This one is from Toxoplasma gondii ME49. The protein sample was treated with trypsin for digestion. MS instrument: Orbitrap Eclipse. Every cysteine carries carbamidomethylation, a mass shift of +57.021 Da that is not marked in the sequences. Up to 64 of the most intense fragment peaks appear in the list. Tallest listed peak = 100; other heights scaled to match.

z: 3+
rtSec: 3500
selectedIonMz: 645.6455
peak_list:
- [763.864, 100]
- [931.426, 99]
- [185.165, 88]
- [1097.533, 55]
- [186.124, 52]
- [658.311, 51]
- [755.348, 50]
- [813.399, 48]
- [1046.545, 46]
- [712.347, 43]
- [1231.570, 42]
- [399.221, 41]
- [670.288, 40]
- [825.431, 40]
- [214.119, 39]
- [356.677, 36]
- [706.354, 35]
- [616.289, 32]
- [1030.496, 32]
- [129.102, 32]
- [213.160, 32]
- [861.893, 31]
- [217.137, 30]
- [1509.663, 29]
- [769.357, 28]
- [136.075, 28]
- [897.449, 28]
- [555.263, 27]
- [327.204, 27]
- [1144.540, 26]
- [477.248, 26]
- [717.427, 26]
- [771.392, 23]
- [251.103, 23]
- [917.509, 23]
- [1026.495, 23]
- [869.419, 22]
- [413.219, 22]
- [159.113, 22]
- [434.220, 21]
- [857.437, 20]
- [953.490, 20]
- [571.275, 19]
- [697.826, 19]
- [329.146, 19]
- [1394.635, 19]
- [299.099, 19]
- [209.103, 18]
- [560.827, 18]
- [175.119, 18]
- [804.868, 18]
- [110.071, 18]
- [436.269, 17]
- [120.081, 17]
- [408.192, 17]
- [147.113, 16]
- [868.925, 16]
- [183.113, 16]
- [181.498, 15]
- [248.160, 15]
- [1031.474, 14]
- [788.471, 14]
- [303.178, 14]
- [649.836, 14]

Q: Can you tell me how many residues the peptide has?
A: 16 residues.

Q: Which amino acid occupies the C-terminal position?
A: Arginine [R].

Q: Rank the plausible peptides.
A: IVNVDYSNVCISHMQR
Confidence in the match: confident, 99%

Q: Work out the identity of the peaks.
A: 175.12 [y1], 303.18 [y2], 434.22 [y3], 571.28 [y4], 658.31 [y5], 771.39 [y6], 931.43 [y7], 1030.50 [y8], 1144.54 [y9], 1231.57 [y10], 616.29 [y10++], 1394.64 [y11], 697.83 [y11++], 1509.66 [y12], 804.87 [y13++], 861.89 [y14++], 213.16 [b2], 327.20 [b3], 209.10 [y3-NH3++], 185.17 [a2], 329.15 [internal NVD], 110.07 [H immonium], 136.08 [Y immonium]

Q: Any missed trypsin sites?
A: None were missed.

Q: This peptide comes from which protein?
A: Methyltransferase, putative (TGME49_310070, A0A125YVY6), residues 67 to 82.

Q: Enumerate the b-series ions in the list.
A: b2 and b3.

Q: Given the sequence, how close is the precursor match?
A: Error in ppm: +0.4 (calculated m/z 645.6452).